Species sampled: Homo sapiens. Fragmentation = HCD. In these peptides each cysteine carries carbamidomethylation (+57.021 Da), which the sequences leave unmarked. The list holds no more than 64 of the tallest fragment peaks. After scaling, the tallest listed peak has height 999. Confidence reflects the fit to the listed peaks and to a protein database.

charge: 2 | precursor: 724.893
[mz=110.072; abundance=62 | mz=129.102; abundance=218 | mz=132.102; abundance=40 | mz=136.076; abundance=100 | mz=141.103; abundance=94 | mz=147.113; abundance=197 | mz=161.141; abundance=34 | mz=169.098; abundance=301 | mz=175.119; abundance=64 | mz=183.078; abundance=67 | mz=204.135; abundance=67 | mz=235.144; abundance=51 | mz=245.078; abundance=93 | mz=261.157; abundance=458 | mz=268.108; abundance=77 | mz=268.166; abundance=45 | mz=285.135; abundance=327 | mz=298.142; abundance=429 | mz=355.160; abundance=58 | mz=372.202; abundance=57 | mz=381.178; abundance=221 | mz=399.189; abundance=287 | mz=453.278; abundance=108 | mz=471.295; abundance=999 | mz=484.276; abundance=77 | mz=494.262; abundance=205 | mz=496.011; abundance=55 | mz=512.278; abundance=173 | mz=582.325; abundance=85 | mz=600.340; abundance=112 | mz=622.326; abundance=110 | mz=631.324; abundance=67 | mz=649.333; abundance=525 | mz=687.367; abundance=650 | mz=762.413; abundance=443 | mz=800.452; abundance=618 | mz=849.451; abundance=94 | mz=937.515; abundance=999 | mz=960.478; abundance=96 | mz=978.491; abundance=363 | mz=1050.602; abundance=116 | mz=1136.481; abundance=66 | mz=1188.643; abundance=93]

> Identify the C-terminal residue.
K, that is, lysine.

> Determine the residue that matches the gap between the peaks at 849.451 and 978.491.
Peak-to-peak difference 129.040; matches glutamate (E), residue mass 129.043.

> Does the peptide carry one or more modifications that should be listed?
Negative.

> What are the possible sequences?
PAETLHLSEPLGGK [very strong, 99%]

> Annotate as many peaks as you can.
110.072 -> imm(H), 129.102 -> y1-H2O, 141.103 -> a2, 147.113 -> y1, 169.098 -> b2, 204.135 -> y2, 261.157 -> y3, 268.166 -> int. PLG, 298.142 -> b3, 381.178 -> b4-H2O, 399.189 -> b4, 471.295 -> y5, 484.276 -> a5, 494.262 -> b5-H2O, 512.278 -> b5, 582.325 -> y6-H2O, 600.340 -> y6, 631.324 -> b6-H2O, 649.333 -> b6, 687.367 -> y7, 762.413 -> b7, 800.452 -> y8, 849.451 -> b8, 937.515 -> y9, 960.478 -> b9-H2O, 978.491 -> b9, 1050.602 -> y10, 1188.643 -> b11

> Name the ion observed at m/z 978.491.
Identity of m/z 978.491: b9 - the first 9 residues (PAETLHLSE), charge 1+.

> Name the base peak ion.
m/z 937.515 is assigned as y9, that is, the last 9 residues (HLSEPLGGK), charge 1+.

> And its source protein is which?
Deaminated glutathione amidase (NIT1, Q86X76), residues 95 to 108.

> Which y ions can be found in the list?
y1, y2, y3, y5, y6, y7, y8, y9 and y10.